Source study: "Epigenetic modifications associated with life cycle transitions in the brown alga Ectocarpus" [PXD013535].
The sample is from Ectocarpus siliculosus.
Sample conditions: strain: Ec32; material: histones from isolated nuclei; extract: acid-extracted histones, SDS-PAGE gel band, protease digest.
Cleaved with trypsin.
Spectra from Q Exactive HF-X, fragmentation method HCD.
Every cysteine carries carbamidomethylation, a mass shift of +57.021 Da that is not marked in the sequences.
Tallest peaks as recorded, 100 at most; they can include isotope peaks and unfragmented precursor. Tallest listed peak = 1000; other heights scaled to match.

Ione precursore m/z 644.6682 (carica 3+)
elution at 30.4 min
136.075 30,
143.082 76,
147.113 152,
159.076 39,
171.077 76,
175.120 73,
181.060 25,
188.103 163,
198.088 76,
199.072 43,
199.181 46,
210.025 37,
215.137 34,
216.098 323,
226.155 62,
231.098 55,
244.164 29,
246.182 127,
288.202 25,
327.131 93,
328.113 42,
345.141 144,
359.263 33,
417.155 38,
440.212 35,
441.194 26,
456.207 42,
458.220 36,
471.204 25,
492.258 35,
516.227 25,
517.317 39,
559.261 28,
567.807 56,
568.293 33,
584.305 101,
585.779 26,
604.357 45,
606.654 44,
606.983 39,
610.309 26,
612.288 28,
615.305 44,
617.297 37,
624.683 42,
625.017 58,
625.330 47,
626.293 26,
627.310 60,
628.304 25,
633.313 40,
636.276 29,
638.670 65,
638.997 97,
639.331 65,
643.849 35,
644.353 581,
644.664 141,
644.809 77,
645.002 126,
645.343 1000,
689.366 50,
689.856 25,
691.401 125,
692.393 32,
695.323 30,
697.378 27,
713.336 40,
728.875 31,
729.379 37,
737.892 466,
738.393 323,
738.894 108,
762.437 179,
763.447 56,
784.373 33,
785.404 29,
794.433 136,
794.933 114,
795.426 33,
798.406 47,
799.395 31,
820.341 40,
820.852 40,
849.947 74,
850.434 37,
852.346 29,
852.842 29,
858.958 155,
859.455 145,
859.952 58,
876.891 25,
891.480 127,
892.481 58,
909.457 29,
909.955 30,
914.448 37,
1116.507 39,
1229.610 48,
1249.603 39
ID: NTELPKDDKEASSSAIVK, probability 99%
Theoretical neutral mass: 1930.9848 Da | Intensity explained: 54% | Cleavages seen: 14 of 17 | Protein match: Signal peptide peptidase (signal, D8LBW2) | Position in protein: 711-728
Assignments: 147.113 = y1 | 246.182 = y2 | 359.263 = y3 | 604.357 = y6 | 691.401 = y7 | 762.437 = y8 | 891.480 = y9 | 567.807 = y11++ | 1249.603 = y12 | 689.366 = y13++ | 737.892 = y14++ | 794.433 = y15++ | 858.958 = y16++ | 606.654 = y17+++ | 216.098 = b2 | 345.141 = b3 | 458.220 = b4 | 798.406 = b7 | 585.779 = b10++ | 728.875 = y14-H2O++ | 729.379 = y14-NH3++ | 849.947 = y16-H2O++ | 850.434 = y16-NH3++ | 198.088 = b2-H2O | 199.072 = b2-NH3 | 327.131 = b3-H2O | 328.113 = b3-NH3 | 440.212 = b4-H2O | 441.194 = b4-NH3 | 612.288 = b11-H2O++ | 188.103 = a2 | 638.670 = p-H2O+++ | 638.997 = p-NH3+++ | 159.076 = internal AS | 226.155 = internal PK | 231.098 = internal TE | 456.207 = internal PKDD | 584.305 = internal PKDDK | 606.983 = y17+++ M+1 | 639.331 = p-NH3+++ M+1 | 738.393 = y14++ M+1 | 738.894 = y14++ M+2 | 794.933 = y15++ M+1 | 859.455 = y16++ M+1 | 859.952 = y16++ M+2 | 892.481 = y9 M+1